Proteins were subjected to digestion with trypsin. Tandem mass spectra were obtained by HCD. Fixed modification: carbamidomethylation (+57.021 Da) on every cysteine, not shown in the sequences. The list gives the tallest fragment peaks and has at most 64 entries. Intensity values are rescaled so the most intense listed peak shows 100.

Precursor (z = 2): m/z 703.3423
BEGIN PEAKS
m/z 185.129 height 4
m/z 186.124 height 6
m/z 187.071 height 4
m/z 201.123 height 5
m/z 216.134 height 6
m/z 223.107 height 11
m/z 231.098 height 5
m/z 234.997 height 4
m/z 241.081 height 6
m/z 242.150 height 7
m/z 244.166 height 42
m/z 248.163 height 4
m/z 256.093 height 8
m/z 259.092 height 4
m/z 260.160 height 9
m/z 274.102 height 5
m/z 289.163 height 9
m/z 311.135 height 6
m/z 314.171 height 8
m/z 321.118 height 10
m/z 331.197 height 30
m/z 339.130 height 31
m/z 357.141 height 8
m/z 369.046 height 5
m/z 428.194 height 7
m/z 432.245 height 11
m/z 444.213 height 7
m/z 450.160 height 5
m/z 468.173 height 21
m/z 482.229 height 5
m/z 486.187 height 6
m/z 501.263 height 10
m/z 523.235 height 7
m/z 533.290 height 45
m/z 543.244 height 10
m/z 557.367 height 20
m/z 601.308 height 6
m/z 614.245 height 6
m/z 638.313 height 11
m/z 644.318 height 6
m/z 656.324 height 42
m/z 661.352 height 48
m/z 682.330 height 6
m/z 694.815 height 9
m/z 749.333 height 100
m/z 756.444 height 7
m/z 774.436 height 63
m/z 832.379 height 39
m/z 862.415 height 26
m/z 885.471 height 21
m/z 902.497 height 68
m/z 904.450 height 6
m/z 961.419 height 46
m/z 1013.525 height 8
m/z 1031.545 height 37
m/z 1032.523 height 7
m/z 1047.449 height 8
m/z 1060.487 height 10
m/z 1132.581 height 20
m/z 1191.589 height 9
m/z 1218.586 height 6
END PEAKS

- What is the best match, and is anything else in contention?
  EGSTQ(deam)QLQTTSPK
Chance of being right: 0.99
Alternatives: none in contention

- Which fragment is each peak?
  - 187.071: b2
- 231.098: internal-TQ(deam)
- 242.150: internal-QL
- 244.166: y2
- 256.093: b3-H2O
- 274.102: b3
- 314.171: y3-NH3
- 331.197: y3
- 357.141: b4-H2O
- 432.245: y4
- 486.187: b5-H2O
- 533.290: y5
- 601.308: y11-H2O^2
- 614.245: b6-H2O
- 644.318: y6-NH3
- 661.352: y6
- 774.436: y7
- 885.471: y8-NH3
- 902.497: y8
- 1013.525: y9-H2O
- 1031.545: y9
- 1132.581: y10

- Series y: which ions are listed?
  y2, y3, y4, y5, y6, y7, y8, y9 and y10.

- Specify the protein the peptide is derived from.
  RNA-binding protein 26 (RBM26, Q5T8P6), residues 606 to 618.

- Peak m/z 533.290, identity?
  The peak at m/z 533.290 comes from y5, that is, the last 5 residues (TTSPK), charge 1+.

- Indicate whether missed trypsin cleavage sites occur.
  Zero.